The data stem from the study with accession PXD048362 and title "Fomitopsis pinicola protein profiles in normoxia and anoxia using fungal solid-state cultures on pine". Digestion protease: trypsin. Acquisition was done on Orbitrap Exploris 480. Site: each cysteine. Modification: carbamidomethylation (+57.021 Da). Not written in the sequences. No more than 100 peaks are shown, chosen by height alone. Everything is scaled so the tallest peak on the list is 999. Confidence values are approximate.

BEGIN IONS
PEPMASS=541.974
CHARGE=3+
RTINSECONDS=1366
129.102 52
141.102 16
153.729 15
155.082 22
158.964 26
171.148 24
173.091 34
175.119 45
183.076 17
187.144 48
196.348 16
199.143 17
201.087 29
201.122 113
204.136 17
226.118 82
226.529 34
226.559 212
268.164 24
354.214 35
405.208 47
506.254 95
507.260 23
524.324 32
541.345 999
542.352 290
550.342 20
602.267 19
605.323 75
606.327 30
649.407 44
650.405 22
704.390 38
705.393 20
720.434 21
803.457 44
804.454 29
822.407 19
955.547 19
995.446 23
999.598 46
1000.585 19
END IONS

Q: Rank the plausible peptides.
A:
* EAAPQKPVVVVTGGSGK | 0.99

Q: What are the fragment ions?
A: 129.102: y1-H2O, 173.091: a2, 183.076: b2-H2O, 201.087: b2, 204.136: y2, 354.214: internal PQK, 405.208: y5, 506.254: y6, 507.260: y6 13C, 605.323: y7, 606.327: y7 13C, 704.390: y8, 705.393: y8 13C, 803.457: y9, 804.454: y9 13C

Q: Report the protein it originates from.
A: NAD-binding protein (FOMPIDRAFT_50484, S8F9A1, Fomitopsis schrenkii), residues 21 to 37.

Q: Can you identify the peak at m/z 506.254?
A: The peak at m/z 506.254 belongs to y6, i.e. the last 6 residues (TGGSGK), charge 1+.